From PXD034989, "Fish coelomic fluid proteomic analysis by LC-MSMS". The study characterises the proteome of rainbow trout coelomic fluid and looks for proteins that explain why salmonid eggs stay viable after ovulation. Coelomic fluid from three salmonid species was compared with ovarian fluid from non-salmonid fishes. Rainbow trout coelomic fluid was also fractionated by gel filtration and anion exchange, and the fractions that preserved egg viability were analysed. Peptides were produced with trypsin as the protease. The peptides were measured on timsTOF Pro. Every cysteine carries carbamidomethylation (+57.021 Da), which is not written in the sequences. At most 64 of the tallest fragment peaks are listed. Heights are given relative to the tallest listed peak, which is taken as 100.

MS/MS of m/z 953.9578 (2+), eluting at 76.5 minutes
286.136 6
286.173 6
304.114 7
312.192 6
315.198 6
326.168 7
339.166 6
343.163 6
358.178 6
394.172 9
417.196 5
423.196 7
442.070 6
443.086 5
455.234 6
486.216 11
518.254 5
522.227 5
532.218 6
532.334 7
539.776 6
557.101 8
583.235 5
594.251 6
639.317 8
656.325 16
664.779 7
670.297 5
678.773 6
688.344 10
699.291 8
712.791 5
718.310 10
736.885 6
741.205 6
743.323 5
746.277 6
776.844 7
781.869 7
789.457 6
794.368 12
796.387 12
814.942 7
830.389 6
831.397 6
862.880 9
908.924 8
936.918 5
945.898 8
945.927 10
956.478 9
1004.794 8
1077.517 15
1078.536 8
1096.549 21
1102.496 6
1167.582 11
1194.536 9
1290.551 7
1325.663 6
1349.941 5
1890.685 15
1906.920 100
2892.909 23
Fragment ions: 394.17 y3, 522.23 y4, 1077.52 y9, 688.34 y12²⁺, 304.11 b3, 417.20 b4, 532.22 b5, 830.39 b8, 699.29 b7-H2O, 831.40 b8 iso1
Top candidate: STDLDQGLAEELLQCSK (prob. 0.90)
Chemical formula: C78H131N21O32S | Theoretical neutral mass: 1905.8990 Da | Precursor mass error: +1.1 ppm | Matched intensity: 13% | Cleavages seen: 6 of 16 | Order taken from the database: S1-D3, Q6-L8, A9-L13, C15-K17